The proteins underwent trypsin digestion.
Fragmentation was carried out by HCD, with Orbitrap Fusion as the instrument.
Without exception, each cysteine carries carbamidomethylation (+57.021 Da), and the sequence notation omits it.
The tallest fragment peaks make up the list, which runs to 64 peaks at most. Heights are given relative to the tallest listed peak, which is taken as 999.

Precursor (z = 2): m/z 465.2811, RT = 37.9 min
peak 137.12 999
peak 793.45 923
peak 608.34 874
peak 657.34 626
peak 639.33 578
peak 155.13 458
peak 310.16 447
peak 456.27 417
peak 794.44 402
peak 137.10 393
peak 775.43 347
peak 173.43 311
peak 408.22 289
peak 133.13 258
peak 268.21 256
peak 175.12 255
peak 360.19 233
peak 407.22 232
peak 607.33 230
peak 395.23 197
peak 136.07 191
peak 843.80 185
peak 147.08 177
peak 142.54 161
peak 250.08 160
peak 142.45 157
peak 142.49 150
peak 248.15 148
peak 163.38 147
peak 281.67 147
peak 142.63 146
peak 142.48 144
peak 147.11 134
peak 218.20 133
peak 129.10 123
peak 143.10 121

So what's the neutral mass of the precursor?
The neutral mass is 928.548 Da, from (m/z − 1.00728) × 2.

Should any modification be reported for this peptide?
Yes: a heavy SILAC label on K1, a heavy SILAC label on K2 and a heavy SILAC label on K7.

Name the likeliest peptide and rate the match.
1. K[Label:13C(6)15N(2)]K[Label:13C(6)15N(2)]EEMLK[Label:13C(6)15N(2)] [high, 98%]

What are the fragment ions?
ion	m/z
y1-H2O	137.12
y1	155.13
y2	268.21
precursor-H2O^2+	456.27
y5-H2O	639.33
y5	657.34
b6	775.43
y6	793.45

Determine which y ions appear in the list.
y1, y2, y5 and y6.

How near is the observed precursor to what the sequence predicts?
By calculation the m/z is 465.2812, which means an error of -0.1 ppm.